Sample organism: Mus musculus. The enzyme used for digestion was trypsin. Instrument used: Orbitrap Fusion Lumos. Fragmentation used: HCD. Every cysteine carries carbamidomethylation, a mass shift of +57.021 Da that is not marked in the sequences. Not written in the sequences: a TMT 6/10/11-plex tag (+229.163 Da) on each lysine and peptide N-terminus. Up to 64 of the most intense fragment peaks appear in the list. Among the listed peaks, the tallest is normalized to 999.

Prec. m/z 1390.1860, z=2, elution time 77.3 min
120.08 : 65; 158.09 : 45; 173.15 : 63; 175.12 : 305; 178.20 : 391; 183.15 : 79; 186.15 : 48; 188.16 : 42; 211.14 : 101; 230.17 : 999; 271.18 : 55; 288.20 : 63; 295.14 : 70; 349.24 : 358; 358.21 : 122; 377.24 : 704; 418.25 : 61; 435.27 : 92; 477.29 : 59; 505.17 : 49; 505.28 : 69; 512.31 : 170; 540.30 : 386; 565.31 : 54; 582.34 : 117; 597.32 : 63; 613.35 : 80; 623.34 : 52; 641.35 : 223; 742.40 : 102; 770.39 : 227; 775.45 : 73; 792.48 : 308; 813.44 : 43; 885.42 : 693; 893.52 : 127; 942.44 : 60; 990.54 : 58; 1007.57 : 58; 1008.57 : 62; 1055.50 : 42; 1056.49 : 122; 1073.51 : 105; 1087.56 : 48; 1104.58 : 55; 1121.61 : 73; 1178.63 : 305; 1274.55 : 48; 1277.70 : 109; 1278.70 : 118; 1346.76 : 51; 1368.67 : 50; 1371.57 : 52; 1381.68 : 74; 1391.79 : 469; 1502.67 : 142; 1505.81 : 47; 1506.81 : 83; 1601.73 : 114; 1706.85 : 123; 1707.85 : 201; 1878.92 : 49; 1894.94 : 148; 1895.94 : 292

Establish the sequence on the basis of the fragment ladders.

Precursor record: m/z 1390.1860 | charge 2+ | neutral mass 2778.357 Da.

y series, C-terminal residue first, counted from water plus a proton (19.018):
y1 175.12: +156.10 = R
y2 288.20: +113.08 = L/I
y3 435.27: +147.07 = F
y4 582.34: +147.07 = F
y6 792.48: +210.14 = a gap consistent with L/I + P
y7 893.52: +101.04 = T
y8 1007.57: +114.05 = N
y9 1121.61: +114.04 = N
y10 1178.63: +57.02 = G
y11 1277.70: +99.07 = V
y13 1505.81: +228.11 = a gap consistent with D + L/I, or E + V, or M + P
y 1894.94: +389.13 = a gap (residues unknown)
Step from the last y ion to MH+: 884.42 = a gap (residues unknown)

b ladder as read from the N-terminus, with a proton (1.007) as the base:
b1 377.24: +376.23 = F with the terminal +229.16
b2 540.30: +163.06 = Y
b3 641.35: +101.05 = T
b4 770.39: +129.04 = E
b5 885.42: +115.03 = D
b6 942.44: +57.02 = G
b7 1056.49: +114.05 = N
b 1274.55: +218.06 = a gap consistent with A + M(+15.99), or M + S
b 1502.67: +228.12 = a gap consistent with D + L/I, or E + V
b 1601.73: +99.06 = V

These steps get as far as FYTEDGN<218.06><228.12>VGNNT<210.14>FFLR, leaving the gaps open. Each L may be isoleucine.

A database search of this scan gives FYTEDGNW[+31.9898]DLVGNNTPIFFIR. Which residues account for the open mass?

218.06: W[+31.9898], 218.069 by calculation
228.12: DL, 228.111 by calculation
210.14: PI, 210.137 by calculation
Calculated mass 2778.349 Da; observed 2778.357 Da.

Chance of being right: 90%
Matched peaks:
y(1)	175.12
y(2)	288.20
y(3)	435.27
y(4)	582.34
y(6)	792.48
y(7)	893.52
y(8)	1007.57
y(9)	1121.61
y(10)	1178.63
y(11)	1277.70
y(13)	1505.81
y(16)	1894.94
b(1)	377.24
b(2)	540.30
b(3)	641.35
b(4)	770.39
b(5)	885.42
b(6)	942.44
b(7)	1056.49
b(8)	1274.55
b(10)	1502.67
b(11)	1601.73
y(1)-NH3	158.09
y(2)-NH3	271.18
y(3)-NH3	418.25
y(4)-NH3	565.31
y(6)-NH3	775.45
y(8)-NH3	990.54
y(9)-NH3	1104.58
y(14)-NH3	1706.85
b(3)-H2O	623.34
b(9)-H2O	1371.57
a(1)	349.24
a(2)	512.31
a(3)	613.35
a(4)	742.40
parent-NH3++	1381.68
internal PI-CO	183.15
internal PI	211.14
internal FF	295.14
internal PIF	358.21
internal DGNW[+31.9898]	505.17
internal PIFF	505.28
immonium F	120.08
whole tag	230.17
y(8) isotope	1008.57
y(11) isotope	1278.70
y(13) isotope	1506.81
y(14)-NH3 isotope	1707.85
y(16) isotope	1895.94